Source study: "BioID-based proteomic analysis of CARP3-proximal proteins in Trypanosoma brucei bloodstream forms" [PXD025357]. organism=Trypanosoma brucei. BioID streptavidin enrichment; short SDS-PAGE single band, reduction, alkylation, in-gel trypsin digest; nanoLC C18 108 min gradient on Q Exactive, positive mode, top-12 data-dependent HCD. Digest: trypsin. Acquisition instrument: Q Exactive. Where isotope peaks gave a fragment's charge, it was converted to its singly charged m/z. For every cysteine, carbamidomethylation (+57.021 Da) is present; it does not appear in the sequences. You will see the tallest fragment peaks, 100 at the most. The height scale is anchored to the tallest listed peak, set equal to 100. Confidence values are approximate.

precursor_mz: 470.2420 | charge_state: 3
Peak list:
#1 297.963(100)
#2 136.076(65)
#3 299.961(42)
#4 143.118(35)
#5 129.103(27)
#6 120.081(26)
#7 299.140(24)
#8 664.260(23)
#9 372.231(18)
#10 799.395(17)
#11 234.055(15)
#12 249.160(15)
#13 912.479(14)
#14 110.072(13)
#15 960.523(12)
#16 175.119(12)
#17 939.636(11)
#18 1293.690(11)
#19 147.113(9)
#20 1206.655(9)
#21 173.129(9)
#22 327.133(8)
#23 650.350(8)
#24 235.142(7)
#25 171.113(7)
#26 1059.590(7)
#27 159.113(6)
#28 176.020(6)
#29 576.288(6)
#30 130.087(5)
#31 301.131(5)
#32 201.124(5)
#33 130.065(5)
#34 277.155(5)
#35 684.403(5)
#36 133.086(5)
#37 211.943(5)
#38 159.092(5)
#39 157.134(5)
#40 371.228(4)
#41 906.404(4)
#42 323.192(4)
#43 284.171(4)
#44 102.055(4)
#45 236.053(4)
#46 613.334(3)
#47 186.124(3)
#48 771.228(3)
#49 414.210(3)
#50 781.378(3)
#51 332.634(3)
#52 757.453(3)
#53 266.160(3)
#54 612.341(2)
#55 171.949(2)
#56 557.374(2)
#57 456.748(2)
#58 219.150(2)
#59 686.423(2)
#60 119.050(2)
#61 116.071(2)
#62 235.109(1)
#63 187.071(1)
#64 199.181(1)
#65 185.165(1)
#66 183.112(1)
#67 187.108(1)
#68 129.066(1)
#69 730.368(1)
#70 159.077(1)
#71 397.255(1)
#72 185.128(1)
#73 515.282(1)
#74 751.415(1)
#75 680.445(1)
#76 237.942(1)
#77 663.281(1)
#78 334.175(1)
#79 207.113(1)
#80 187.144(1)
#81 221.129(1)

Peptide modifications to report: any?
Nope.

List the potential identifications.
GLYYLGETDLHK (very high, 99%)

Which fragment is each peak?
136.076 immonium Y; 143.118 a2; 129.103 y1-H2O; 799.395 y7; 912.479 y8; 110.072 immonium H; 147.113 y1; 171.113 b2; 130.087 y1-NH3; 284.171 y2; 102.055 immonium E; 613.334 y5; 781.378 y7-H2O; 266.160 y2-H2O; 456.748 y8++; 397.255 y3; 334.175 b3